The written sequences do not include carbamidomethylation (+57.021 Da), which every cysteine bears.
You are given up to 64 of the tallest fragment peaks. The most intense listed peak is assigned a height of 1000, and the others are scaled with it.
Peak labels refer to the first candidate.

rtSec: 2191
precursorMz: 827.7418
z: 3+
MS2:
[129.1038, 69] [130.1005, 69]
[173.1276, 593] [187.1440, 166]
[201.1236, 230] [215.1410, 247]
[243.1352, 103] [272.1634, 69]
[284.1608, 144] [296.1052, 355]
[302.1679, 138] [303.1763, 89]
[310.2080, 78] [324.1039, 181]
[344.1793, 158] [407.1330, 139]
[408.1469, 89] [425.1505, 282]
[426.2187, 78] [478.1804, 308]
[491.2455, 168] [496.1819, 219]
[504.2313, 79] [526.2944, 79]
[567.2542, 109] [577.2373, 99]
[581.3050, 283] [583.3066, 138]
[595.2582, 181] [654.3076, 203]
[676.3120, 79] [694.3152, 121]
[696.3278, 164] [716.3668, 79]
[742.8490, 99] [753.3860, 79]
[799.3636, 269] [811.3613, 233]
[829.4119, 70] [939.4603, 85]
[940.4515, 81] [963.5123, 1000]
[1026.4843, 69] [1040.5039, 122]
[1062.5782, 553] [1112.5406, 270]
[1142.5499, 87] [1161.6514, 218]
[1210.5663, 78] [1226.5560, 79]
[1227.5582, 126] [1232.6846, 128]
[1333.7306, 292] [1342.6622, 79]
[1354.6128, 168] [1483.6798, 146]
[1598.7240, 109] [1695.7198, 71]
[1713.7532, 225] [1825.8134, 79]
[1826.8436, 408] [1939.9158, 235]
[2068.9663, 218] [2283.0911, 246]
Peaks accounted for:
y5 581.3050
y6 +D 696.3278
y7 +D 811.3613
y8 +K 939.4603
y9 +T 1040.5039
y11 +DA 1226.5560
y13 +GA 1354.6128
b2 +TV 201.1236
b3 +T 302.1679
b3-H2O 284.1608
b5-H2O 526.2944
b20-H2O 1939.9158
a2 173.1276
int(TLE) 344.1793
Leading candidate: TVTLELLDNGAGADATKDDGVYSR
Match probability: 90%
Molecular formula: C104H169N29O41 | Precursor error: +0.2 ppm | Cleavages seen: 9 of 23 | Protein: Calcium-activated chloride channel regulator 1 (CLCA1, A8K7I4) | Location: 637-660 | Protein's organism: Homo sapiens | Measured neutral mass: 2480.204 Da | Order not fixed by the main ion series: T1-V2, L4-A11, G12-A13, D14-A15, G20-R24

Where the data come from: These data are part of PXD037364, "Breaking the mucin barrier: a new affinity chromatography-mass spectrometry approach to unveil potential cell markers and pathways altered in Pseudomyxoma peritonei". The study covers Homo sapiens and Trypanosoma cruzi cruzi. The protease used was trypsin. Instrument of acquisition: TripleTOF 6600.